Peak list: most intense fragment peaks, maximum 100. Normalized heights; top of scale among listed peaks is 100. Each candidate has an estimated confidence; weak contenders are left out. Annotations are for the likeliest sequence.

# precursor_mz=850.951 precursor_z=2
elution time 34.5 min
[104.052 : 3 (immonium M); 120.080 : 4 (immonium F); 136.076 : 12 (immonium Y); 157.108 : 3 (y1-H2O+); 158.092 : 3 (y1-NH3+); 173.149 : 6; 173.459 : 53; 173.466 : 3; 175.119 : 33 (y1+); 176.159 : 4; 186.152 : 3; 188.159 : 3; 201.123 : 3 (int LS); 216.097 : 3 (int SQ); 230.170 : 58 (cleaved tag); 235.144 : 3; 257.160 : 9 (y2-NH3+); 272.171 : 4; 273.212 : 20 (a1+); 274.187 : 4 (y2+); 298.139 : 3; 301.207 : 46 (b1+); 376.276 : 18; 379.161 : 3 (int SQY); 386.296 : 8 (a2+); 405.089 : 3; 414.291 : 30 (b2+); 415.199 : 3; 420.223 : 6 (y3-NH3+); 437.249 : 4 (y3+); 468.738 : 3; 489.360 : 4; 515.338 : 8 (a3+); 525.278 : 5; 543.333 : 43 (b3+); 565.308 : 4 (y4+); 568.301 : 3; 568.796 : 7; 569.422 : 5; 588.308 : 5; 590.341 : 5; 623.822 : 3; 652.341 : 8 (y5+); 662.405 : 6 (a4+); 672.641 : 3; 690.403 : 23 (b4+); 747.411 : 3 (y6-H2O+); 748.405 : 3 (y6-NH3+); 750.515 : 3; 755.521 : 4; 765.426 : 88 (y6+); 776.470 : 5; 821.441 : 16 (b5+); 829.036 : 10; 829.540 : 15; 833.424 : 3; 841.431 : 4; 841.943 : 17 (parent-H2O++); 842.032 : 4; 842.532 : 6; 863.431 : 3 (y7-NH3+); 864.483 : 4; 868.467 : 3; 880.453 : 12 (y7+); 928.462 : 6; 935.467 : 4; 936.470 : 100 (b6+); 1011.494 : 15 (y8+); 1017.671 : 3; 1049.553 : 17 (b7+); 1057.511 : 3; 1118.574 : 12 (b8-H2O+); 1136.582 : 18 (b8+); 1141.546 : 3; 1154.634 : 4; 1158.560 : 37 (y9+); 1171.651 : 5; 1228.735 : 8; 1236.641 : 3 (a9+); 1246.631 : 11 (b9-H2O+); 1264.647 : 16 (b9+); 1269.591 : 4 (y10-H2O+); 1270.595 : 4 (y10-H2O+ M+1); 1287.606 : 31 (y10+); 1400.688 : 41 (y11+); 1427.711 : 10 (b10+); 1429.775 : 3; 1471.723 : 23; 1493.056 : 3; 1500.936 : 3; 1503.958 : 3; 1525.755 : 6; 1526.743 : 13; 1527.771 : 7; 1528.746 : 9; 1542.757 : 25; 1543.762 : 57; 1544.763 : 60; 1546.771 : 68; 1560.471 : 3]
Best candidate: [TMT6plex]-ALEFMDLSQYVR, 99%
Explained intensity: 61%
Bond coverage: 11 of 11
From protein: Androglobin (ADGB, Q8N7X0)
Location: 1534-1545
Protein's organism: Homo sapiens
Stretches of unproven order: none

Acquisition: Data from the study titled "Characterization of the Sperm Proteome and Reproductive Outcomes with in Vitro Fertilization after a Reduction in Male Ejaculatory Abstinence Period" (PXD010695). Material from Homo sapiens was analysed. Experimental condition: material: sperm from semen; clinical group: normal. The proteins had been digested by trypsin. Recorded with HCD fragmentation (instrument: Orbitrap Fusion).